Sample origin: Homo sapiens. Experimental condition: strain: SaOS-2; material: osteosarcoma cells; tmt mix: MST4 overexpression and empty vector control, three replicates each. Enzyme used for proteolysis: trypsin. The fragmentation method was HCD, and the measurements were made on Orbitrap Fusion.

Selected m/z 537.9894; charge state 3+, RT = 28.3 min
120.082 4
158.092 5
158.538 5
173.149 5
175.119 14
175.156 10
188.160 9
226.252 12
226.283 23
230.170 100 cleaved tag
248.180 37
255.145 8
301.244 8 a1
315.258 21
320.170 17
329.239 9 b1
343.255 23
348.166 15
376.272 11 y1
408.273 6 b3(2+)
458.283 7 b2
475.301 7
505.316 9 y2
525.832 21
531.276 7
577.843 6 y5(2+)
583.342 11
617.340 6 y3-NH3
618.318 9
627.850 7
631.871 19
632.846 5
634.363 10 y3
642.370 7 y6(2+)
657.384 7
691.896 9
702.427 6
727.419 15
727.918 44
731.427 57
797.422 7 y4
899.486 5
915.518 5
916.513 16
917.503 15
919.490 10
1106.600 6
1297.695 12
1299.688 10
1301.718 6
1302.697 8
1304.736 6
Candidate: [TMT6plex]-VEK[TMT6plex]YEEK[TMT6plex] [strong]
Calculated monoisotopic mass: 1610.9488 Da; Mass error: -1.5 ppm; Share of listed intensity explained: 26%; Cleavages seen: 6 of 6; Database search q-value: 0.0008; Organism: Homo sapiens; Measured neutral mass: 1610.946 Da; Order taken from the database: none